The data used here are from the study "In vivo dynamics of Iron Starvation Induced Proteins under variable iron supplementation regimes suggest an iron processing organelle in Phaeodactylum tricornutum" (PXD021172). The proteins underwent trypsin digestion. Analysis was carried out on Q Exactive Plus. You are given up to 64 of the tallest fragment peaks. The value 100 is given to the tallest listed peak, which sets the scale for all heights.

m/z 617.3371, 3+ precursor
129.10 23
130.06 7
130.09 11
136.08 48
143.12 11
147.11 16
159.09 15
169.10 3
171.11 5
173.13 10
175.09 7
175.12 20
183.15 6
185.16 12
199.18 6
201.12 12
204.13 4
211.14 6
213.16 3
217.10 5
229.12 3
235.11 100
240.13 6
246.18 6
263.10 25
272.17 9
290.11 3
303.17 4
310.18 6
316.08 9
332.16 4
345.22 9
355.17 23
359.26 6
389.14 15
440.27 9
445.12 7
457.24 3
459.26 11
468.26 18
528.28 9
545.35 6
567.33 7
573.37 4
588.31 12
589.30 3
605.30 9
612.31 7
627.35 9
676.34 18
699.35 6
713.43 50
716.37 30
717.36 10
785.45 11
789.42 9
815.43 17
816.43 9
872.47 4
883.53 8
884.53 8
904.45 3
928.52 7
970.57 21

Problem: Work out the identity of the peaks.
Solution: 175.12 [y(1) +R]; 345.22 [y(3) +GI]; 459.26 [y(4) +N]; 588.31 [y(5) +E]; 716.37 [y(6) +Q]; 815.43 [y(7) +V]; 928.52 [y(8) +L]; 201.12 [b(2) +IS]; 816.43 [y(15)-18(2+)]; 904.45 [b(9)-18]; 173.13 [a(2)]; 332.16 [int. M[+15.9949]LA]; 136.08 [imm. Y]

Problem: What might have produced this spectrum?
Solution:
1. ISM[+15.9949]LAVAGYLVQENGIR (prob. 90%)

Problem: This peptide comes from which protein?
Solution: Fucoxanthin-chlorophyll a-c binding protein E, chloroplastic (FCPE, Q41093), residues 73 to 89 (shared; other genes: 1).

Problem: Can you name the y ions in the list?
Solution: y1, y3, y4, y5, y6, y7 and y8.

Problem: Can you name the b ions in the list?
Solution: b2.